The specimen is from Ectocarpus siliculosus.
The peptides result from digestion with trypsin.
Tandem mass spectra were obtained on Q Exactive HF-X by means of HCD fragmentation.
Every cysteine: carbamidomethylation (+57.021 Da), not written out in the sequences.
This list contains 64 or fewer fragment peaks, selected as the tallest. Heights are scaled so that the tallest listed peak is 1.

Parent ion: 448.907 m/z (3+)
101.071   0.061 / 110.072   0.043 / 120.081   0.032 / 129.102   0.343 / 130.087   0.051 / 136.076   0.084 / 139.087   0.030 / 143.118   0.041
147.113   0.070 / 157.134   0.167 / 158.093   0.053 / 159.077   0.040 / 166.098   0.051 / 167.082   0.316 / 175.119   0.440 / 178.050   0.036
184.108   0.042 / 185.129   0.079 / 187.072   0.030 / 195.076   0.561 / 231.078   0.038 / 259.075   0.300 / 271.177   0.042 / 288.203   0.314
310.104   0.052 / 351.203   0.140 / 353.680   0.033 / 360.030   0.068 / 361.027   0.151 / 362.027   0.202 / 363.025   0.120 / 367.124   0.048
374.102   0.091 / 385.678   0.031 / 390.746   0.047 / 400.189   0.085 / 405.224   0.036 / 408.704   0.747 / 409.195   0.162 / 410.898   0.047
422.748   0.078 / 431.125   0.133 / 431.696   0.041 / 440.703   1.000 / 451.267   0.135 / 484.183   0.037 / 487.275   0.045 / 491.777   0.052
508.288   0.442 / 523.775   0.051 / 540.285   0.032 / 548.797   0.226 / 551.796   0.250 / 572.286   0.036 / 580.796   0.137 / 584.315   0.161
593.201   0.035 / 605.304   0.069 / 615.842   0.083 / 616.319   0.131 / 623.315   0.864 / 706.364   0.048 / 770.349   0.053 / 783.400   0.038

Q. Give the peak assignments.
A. 157.134 a2 | 158.093 y1-NH3 | 175.119 y1 | 185.129 b2 | 271.177 a3 | 288.203 y2 | 390.746 y7-CH4SO(2+) | 422.748 y7(2+) | 491.777 y9-CH4SO(2+) | 523.775 y9(2+) | 548.797 y10-CH4SO(2+) | 572.286 y10-NH3(2+) | 580.796 y10(2+) | 584.315 y11-CH4SO(2+) | 616.319 y11(2+)

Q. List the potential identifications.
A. LANSDVM[Oxidation]GRPIR
P(correct): 99%

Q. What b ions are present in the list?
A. b2.

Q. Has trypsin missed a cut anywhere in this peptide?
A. No.

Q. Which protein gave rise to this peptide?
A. Protein for assembly of pre-ribosomal particles containing 18S rRNA (Esi_0145_0036, D8LF99), residues 436 to 447.